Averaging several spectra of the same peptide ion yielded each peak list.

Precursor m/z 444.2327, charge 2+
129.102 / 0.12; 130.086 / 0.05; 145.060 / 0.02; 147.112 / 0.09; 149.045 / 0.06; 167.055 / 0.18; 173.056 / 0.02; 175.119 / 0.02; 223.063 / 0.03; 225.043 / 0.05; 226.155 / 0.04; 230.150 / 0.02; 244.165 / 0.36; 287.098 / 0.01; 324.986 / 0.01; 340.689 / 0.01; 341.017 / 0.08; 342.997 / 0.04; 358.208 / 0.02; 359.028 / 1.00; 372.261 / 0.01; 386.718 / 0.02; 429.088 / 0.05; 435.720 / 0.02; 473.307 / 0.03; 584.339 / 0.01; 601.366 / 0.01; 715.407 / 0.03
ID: N[+0.9840]GNQTKPK 0.99
Theoretical neutral mass: 886.4508 Da
Intensity explained: 36%
From protein: Negative modulator of initiation of replication (seqA, P0AFY8)
Position in protein: 131-138
Taxon: Escherichia coli
Order taken from the database: none
Peak assignments: y_1 +K = 147.112, y_2 +P = 244.165, y_3 +K = 372.261, y_4 +T = 473.307, y_5 +Q = 601.366, y_6 +N = 715.407, y_6^2+ = 358.208, y_7^2+ +G = 386.718, b_2 +N[+0.9840]G = 173.056, b_3 +N = 287.098, y_1-18 = 129.102, y_1-17 = 130.086, y_2-18 = 226.155, y_5-17 = 584.339, a_2 = 145.060, prec-17^2+ = 435.720

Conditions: The sample comes from Escherichia coli. The spectra were recorded with HCD fragmentation.